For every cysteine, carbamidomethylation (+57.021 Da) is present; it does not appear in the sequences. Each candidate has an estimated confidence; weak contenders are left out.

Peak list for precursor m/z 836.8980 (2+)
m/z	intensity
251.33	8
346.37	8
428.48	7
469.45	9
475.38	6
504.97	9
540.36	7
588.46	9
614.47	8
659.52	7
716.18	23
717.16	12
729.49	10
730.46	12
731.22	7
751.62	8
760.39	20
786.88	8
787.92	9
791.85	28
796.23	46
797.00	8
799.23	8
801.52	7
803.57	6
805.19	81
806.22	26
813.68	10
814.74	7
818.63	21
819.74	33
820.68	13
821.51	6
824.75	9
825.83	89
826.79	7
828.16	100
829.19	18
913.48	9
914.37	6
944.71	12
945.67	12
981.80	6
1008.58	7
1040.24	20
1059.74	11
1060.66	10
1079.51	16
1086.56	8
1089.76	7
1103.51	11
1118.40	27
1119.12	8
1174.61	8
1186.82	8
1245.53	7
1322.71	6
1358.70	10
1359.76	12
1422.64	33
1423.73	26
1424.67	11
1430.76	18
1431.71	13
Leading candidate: HLTM[Oxidation]DDLATALEGNR, confident
Formula: C68H113N21O26S | Theoretical neutral mass: 1671.7886 Da | Backbone bonds with an ion: 9 of 14 | Source protein: Branched-chain-amino-acid aminotransferase, cytosolic (Bcat1, P24288) | Residues: 310-324 | Taxon: Mus musculus | Neutral mass: 1671.781 Da
Explained peaks: [(251.33, "b2+"), (346.37, "y3+"), (475.38, "y4+"), (588.46, "y5+"), (614.47, "b5+"), (659.52, "y6+"), (729.49, "b6+"), (760.39, "y7+"), (828.16, "p-H2O++"), (913.48, "b8+"), (914.37, "b8+ iso1"), (944.71, "y9+"), (1059.74, "y10+"), (1174.61, "y11+"), (1422.64, "y13+"), (1423.73, "y13+ iso1")]

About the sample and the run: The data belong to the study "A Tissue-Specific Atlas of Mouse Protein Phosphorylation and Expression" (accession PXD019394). Species of origin: Mus musculus. Part of a tissue atlas of mouse protein expression and phosphorylation across nine tissues. These runs hold brain protein expression profiled by GeLC-MS, with 12 gel slices, and testis phosphoproteome profiled by SCX fractionation and IMAC enrichment, with 12 fractions each injected twice. Conditions of this sample: run type: fraction series; material: brain; extract: whole proteome, in-gel tryptic digest; fraction: 9. Protease used: trypsin. Fragmentation: CID; instrument: LTQ Orbitrap. Expect fragment mass errors of up to 0.5 m/z.